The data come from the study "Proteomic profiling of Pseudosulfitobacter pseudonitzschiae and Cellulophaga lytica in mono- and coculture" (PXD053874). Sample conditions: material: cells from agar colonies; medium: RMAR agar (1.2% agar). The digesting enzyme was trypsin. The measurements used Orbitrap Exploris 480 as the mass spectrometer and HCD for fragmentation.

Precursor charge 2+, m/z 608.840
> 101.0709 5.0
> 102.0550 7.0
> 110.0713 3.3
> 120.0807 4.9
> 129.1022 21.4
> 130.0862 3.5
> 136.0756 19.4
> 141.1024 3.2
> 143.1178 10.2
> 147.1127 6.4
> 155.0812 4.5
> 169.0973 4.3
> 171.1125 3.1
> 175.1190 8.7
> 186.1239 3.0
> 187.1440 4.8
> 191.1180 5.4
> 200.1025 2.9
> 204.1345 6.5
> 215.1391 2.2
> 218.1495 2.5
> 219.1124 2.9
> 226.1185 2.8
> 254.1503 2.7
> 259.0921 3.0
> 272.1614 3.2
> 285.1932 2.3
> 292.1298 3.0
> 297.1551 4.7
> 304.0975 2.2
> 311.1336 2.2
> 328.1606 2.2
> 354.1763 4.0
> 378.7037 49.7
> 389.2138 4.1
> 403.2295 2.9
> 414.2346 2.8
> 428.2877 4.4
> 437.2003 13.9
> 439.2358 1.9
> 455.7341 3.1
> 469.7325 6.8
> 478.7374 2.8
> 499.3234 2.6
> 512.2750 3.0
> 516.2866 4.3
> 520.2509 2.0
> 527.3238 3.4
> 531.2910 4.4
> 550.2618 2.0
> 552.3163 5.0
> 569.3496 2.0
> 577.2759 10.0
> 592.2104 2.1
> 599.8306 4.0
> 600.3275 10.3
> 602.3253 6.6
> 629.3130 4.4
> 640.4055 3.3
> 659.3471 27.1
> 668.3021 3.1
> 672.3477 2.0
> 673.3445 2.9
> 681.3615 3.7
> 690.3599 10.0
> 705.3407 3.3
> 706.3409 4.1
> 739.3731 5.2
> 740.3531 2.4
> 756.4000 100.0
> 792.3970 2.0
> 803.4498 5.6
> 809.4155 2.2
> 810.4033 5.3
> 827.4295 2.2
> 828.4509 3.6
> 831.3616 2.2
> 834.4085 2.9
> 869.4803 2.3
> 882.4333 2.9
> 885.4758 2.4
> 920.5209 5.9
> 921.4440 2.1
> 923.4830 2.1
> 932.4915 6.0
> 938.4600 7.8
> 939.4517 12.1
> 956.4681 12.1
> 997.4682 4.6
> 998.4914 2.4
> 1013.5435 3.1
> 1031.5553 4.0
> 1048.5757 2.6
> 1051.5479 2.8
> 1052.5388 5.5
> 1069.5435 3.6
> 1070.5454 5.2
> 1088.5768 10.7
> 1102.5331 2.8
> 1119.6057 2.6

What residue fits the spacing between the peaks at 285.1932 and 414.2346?
A gap of 129.0414 fits glutamate (E), residue mass 129.0426.

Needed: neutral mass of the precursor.
It comes to 1215.665 Da, via (m/z − 1.00728) × 2.

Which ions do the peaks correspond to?
101.07: immonium Q; 102.06: immonium E; 129.10: y1-18; 130.09: y1-17; 147.11: y1; 169.10: b2-17; 186.12: b2; 204.13: y2; 285.19: b3; 389.21: y4; 414.23: b4; 499.32: a5; 516.29: y10^2; 520.25: y5; 527.32: b5; 577.28: y6; 599.83: p-18^2; 600.33: p-17^2; 640.41: b6; 673.34: y7-17; 690.36: y7; 803.45: y8; 828.45: b8; 885.48: b9; 932.49: y9; 1013.54: b10; 1031.56: y10; 1052.54: b11-18; 1088.58: y11

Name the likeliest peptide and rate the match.
KGVEIIGMGQGK [0.99]
Likely co-fragmented peptide: QAQKIEEEIPGAQVER [z=3] - 175.12: y1; 200.10: b2; 328.16: b3; 403.23: y3; 531.29: y4; 602.33: y5; 659.35: y6; 756.40: y7; 827.43: b7; 869.48: y8; 956.47: b8